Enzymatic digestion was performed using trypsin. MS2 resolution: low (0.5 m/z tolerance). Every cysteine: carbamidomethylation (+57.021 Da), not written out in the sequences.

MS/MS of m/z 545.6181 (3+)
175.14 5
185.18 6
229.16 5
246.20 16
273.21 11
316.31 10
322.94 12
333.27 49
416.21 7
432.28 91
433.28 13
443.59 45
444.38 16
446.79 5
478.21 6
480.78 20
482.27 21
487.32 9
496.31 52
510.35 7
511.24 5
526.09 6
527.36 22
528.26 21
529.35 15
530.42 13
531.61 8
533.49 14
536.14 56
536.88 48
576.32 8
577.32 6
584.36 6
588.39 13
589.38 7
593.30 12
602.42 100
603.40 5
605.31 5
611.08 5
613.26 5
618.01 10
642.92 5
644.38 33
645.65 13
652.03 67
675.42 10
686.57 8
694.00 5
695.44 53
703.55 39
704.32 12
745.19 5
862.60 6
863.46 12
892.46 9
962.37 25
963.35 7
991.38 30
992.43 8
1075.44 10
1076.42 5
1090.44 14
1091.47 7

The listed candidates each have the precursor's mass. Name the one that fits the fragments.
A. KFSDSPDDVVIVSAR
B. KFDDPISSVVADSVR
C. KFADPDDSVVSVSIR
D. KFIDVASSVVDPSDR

KFSDSPDDVVIVSAR, choice A. Per candidate, the matched b and y ions number 18 for A, 3 for B, 4 for C and 4 for D.

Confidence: 0.99
Ion assignments:
602.42 → b(11)^2+
432.28 → y(4)
652.03 → b(12)^2+
536.14 → y(10)^2+
695.44 → b(13)^2+
496.31 → b(9)^2+
333.27 → y(3)
536.88 → b(10)-H2O^2+
644.38 → y(6)
991.38 → b(9)
246.20 → y(2)
1090.44 → b(10)
433.28 → y(4) isotope
593.30 → b(11)-H2O^2+
273.21 → y(5)^2+
487.32 → y(9)^2+ or b(9)-H2O^2+
892.46 → b(8)
686.57 → b(13)-H2O^2+
992.43 → b(9) isotope
1091.47 → b(10) isotope
478.21 → b(4)
229.16 → y(2)-NH3
642.92 → b(12)-H2O^2+
175.14 → y(1)
446.79 → b(8)^2+